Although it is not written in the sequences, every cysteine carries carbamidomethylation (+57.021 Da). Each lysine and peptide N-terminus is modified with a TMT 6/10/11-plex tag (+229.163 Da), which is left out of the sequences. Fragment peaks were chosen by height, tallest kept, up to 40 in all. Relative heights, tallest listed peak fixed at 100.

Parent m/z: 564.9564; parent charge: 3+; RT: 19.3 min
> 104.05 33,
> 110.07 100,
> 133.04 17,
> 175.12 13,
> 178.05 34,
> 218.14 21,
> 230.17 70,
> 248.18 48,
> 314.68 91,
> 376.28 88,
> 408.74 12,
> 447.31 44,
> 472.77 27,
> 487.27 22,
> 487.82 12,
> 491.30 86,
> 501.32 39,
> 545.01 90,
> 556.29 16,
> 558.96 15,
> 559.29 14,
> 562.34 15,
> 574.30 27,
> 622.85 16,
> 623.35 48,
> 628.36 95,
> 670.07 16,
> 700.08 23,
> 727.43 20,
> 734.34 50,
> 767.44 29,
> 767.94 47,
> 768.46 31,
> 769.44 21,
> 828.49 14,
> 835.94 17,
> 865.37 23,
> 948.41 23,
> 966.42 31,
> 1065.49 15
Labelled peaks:
- 376.28: y1 +K
- 491.30: y2 +D
- 628.36: y3 +H
- 314.68: y3++
- 727.43: y4 +V
- 828.49: y5 +T
- 487.27: b3 +DAA
- 574.30: b4 +S
- 734.34: b5 +C
- 865.37: b6 +M
- 966.42: b7 +T
- 1065.49: b8 +V
- 556.29: b4-H2O
- 948.41: b7-H2O
- 104.05: immonium M
- 110.07: immonium H
- 133.04: immonium C(cam)
- 230.17: intact tag
First choice: DAASCMTVHDK
How sure: very strong, 99%
Modifications: only the fixed ones
Theoretical neutral mass: 1691.8377 Da
Precursor error: +5.7 ppm
Cleavages seen: 8 of 10
Precursor neutral mass: 1691.847 Da
Residues the ladder does not order: D1-A3

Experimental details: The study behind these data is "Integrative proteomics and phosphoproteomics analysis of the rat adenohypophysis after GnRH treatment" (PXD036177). Sample source (organism): Rattus norvegicus. Sample details: material: adenohypophysis; multiplexed conditions: negative control and GnRH (gonadorelin) treated. The sample was digested using trypsin. Peptides were fragmented with HCD and the spectra were recorded on Q Exactive HF.